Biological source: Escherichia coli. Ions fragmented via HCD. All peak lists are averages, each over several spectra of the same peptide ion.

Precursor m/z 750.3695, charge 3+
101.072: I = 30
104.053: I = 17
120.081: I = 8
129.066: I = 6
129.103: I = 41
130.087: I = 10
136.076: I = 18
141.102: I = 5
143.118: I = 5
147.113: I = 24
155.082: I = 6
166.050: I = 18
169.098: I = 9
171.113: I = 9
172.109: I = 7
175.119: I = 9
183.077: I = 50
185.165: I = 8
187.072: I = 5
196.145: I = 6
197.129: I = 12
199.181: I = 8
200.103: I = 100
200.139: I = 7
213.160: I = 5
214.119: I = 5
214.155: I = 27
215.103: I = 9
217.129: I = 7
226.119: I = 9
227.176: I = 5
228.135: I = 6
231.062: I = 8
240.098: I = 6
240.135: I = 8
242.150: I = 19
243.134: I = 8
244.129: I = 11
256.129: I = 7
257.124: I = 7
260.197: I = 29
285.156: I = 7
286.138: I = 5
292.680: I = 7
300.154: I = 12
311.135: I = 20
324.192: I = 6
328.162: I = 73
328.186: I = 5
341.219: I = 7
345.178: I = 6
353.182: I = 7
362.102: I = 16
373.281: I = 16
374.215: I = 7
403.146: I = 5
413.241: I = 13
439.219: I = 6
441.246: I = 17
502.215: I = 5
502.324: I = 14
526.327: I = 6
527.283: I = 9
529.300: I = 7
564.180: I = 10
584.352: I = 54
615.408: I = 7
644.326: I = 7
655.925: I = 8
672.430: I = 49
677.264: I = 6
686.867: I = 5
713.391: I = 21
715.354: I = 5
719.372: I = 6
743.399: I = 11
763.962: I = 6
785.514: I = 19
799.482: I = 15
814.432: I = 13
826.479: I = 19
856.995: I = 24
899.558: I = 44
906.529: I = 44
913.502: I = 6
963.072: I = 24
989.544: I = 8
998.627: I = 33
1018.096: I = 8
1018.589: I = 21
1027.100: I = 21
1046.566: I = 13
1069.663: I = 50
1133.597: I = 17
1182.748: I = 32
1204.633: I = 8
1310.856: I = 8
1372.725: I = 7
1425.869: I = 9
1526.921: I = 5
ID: DDMMALLSPAASGYLEPLAQR
Confidence: very strong, 99%
Calculated monoisotopic mass: 2248.0868 Da
Matched intensity: 19%
Residues the ladder does not order: M4-A5, L7-S8, P9-A10, P17-L18, A19-Q20
Peaks accounted for: 584.35: y5 | 101.07: Q immonium | 713.39: y6 | 826.48: y7 | 136.08: Y immonium | 104.05: M immonium | 1133.60: y10 | 362.10: b3 | 1046.57: y9 | 564.18: b5 | 175.12: y1 | 989.54: y8 | 1204.63: y11 | 231.06: b2 | 292.68: y5²⁺ | 374.22: y3 | 1372.73: y13 | 677.26: b6 | 686.87: y13²⁺